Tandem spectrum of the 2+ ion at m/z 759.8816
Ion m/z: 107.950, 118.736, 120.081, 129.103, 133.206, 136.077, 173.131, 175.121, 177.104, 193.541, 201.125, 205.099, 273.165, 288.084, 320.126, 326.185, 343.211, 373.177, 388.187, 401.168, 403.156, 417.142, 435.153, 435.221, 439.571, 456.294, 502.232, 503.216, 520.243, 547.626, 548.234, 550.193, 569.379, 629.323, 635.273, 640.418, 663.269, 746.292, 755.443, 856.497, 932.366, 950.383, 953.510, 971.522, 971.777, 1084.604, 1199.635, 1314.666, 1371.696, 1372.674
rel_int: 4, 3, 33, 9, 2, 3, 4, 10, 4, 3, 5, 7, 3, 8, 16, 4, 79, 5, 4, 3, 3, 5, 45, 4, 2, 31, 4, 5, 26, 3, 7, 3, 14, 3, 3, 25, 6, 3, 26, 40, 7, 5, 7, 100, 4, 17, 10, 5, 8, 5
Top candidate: FGDDIDTDAIIPAR
How sure: confident
Modifications: none
Monoisotopic mass: 1517.7362 Da
Mass error: +8.2 ppm
Intensity explained: 87%
Bond coverage: 12 of 13
Measured neutral mass: 1517.749 Da
Order not shown by the fragments: P12-A13
Peak identities:
ion	m/z
imm(F)	120.081
y1	175.121
a2	177.104
b2	205.099
int GDD	288.084
b3	320.126
y3-NH3	326.185
y3	343.211
int GDDI	401.168
b4-H2O	417.142
b4	435.153
y4	456.294
a5	520.243
b5	548.234
y5	569.379
a6	635.273
y6	640.418
b6	663.269
b7-H2O	746.292
y7	755.443
y8	856.497
b9-H2O	932.366
b9	950.383
y9-H2O	953.510
y9	971.522
y10	1084.604
y11	1199.635
y12	1314.666
y13	1371.696

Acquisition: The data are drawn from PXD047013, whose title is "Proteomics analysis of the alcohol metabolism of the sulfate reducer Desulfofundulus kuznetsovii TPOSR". Sample from Desulfofundulus sp. TPOSR. Cleavage enzyme: trypsin. The measurements used Orbitrap Exploris 480 as the mass spectrometer and HCD for fragmentation.